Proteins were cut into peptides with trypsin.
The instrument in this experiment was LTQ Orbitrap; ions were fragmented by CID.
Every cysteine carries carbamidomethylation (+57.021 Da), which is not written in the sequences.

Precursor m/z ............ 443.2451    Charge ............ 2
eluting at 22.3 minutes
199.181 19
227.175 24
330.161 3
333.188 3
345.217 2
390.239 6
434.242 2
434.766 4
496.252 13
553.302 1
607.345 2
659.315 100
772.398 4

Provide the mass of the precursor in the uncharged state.
Using (m/z − 1.00728) × 2, the mass is 884.476 Da.

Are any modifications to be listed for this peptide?
Negative.

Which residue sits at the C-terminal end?
Arginine, symbol R.

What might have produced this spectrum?
1. ILYYTGR (0.99)

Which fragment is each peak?
a2+	199.18
b2+	227.18
y5++	330.16
y3+	333.19
b3+	390.24
parent-H2O++	434.24
y4+	496.25
b4+	553.30
y5+	659.32
y6+	772.40

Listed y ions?
y3, y4, y5 and y6.

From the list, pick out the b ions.
b2, b3 and b4.

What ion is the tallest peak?
Ion y5+ is the peak at m/z 659.315: the last 5 residues (YYTGR), charge 1+.

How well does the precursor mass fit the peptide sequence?
The m/z calculates to 443.2451, so the error is 0.0 ppm.